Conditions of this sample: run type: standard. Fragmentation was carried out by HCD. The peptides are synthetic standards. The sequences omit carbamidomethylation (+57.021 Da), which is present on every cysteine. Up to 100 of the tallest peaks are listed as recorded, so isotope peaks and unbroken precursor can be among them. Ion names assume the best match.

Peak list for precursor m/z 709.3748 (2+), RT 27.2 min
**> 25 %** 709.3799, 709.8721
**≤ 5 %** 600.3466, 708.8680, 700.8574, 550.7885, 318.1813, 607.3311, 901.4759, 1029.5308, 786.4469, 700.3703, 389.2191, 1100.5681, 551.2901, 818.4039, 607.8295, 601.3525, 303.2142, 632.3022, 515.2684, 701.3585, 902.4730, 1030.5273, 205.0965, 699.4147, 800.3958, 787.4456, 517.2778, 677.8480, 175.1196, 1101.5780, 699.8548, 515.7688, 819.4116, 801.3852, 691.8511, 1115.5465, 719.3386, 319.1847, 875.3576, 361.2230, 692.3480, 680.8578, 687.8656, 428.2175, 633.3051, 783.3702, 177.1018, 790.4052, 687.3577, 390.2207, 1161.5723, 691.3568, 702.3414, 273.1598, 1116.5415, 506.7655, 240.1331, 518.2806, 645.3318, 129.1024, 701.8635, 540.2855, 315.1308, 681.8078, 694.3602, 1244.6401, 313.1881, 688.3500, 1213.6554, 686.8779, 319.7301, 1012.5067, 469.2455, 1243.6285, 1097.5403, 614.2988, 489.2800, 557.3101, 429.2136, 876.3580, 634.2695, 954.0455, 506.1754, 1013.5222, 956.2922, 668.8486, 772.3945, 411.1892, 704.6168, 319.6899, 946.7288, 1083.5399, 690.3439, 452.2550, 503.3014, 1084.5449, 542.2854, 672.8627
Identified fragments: 175.1196 y1 | 303.2142 y2 | 600.3466 y5 | 699.4147 y6 | 786.4469 y7 | 901.4759 y8 | 1029.5308 y9 | 515.2684 y9++ | 1100.5681 y10 | 550.7885 y10++ | 1213.6554 y11 | 607.3311 y11++ | 680.8578 y12++ | 205.0965 b2 | 318.1813 b3 | 389.2191 b4 | 517.2778 b5 | 632.3022 b6 | 719.3386 b7 | 818.4039 b8 | 1115.5465 b11 | 1243.6285 b12 | 1012.5067 y9-NH3 | 1083.5399 y10-NH3 | 614.2988 b6-H2O | 800.3958 b8-H2O | 801.3852 b8-NH3 | 177.1018 a2 | 361.2230 a4 | 489.2800 a5 | 790.4052 a8 | 700.3703 parent-H2O++ | 700.8574 parent-NH3++ | 709.3799 parent++ | 313.1881 LAQ internal | 315.1308 AQD internal | 428.2175 LAQD internal | 319.1847 b3 M+1 | 390.2207 b4 M+1 | 515.7688 y9++ M+1 | 518.2806 b5 M+1 | 551.2901 y10++ M+1 | 601.3525 y5 M+1 | 607.8295 y11++ M+1 | 633.3051 b6 M+1 | 701.3585 parent-NH3++ M+1 | 701.8635 parent-NH3++ M+2 | 787.4456 y7 M+1 | 819.4116 b8 M+1 | 902.4730 y8 M+1 | 1030.5273 y9 M+1 | 1084.5449 y10-NH3 M+1 | 1101.5780 y10 M+1 | 1116.5415 b11 M+1 | 1244.6401 b12 M+1
Peptide call: GFLAQDSVPAEKR (confident, 99%)
Chemical formula: C62H100N18O20; Calculated monoisotopic mass: 1416.7361 Da; Bonds covered: 10 of 12